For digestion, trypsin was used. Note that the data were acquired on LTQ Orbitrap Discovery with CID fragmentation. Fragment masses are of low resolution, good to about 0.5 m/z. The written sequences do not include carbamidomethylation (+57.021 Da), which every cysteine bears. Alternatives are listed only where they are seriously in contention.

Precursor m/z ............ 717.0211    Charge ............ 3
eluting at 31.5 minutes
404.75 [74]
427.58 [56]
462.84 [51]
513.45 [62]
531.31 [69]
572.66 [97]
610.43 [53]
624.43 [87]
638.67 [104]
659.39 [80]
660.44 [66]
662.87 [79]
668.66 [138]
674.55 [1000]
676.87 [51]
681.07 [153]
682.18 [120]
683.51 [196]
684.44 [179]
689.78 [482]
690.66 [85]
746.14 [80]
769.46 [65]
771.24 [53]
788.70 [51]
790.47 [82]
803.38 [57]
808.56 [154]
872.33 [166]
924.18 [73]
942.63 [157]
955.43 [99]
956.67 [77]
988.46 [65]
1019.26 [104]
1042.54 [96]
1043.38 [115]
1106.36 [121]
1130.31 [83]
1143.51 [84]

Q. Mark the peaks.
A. 462.84: b9-H2O++; 531.31: b5+; 624.43: y5+; 659.39: b6+; 689.78: b13++; 746.14: y13++; 771.24: y6+; 872.33: y7+; 942.63: b9+; 1019.26: y8+; 1043.38: b10+; 1106.36: y9+; 1130.31: b11+

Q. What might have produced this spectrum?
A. SSSLRQPSVTSM(ox)TM(ox)YTGKR
Estimated probability: 0.99

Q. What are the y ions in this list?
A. y5, y6, y7, y8, y9 and y13.

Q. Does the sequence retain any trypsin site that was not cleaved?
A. 2, located after R5 and K18.

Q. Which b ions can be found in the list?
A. b5, b6, b9, b10, b11 and b13.

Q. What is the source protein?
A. von Willebrand factor A domain-containing protein 8 (Vwa8, Q8CC88), residues 1387 to 1405.